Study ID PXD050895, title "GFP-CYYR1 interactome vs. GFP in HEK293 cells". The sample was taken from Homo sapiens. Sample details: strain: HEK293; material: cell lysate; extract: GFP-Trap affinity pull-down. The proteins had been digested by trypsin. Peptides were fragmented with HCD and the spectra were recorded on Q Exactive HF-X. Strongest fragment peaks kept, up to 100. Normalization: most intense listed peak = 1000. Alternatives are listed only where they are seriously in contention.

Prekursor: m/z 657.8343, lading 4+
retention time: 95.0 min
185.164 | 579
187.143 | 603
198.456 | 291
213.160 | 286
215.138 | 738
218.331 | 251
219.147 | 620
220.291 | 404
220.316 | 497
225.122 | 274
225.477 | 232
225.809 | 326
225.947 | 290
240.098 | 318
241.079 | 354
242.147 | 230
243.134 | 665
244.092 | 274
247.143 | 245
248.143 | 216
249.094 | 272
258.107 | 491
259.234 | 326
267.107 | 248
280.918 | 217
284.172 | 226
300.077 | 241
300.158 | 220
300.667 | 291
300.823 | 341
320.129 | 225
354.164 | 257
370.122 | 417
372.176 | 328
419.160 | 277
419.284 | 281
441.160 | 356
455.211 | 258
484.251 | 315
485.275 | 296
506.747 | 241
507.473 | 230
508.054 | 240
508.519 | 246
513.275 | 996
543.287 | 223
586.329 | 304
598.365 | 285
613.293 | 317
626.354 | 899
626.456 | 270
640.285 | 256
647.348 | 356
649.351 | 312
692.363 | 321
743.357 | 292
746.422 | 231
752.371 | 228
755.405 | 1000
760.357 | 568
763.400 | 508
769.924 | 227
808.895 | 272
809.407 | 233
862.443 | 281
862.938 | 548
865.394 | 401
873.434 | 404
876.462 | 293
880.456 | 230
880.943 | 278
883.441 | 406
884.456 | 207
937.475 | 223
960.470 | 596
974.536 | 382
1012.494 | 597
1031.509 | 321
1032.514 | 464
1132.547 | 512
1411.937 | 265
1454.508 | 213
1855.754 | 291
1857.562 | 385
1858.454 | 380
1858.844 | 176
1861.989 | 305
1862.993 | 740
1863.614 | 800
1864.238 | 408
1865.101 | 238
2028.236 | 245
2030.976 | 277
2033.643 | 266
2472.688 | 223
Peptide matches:
1. VREQLEQELEELTASLFEEAHK	near certain, 99%
PTMs: none | Formula: C114H182N30O41 | Precursor error: +0.1 ppm | Matched intensity: 27% | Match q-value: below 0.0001 | Protein match: Guanine nucleotide exchange factor for Rab-3A (RAB3IL1, Q8TBN0) | Residues: 103-124 | Organism: Homo sapiens | Observed mass: 2627.308 Da | Order taken from the database: V1-Q4, E10-L12, E19-A20, H21-K22
Fragment matches: 284.172 [y2], 372.176 [y6-NH3++], 484.251 [y4], 506.747 [b8++], 513.275 [b4], 598.365 [a5], 613.293 [y5], 626.354 [b5], 743.357 [y13-H2O++], 752.371 [y13++], 755.405 [b6], 760.357 [y6], 808.895 [y14++], 873.434 [y7], 883.441 [b7], 937.475 [y16++], 960.470 [y8], 1012.494 [b8], 1031.509 [y9], 1132.547 [y10]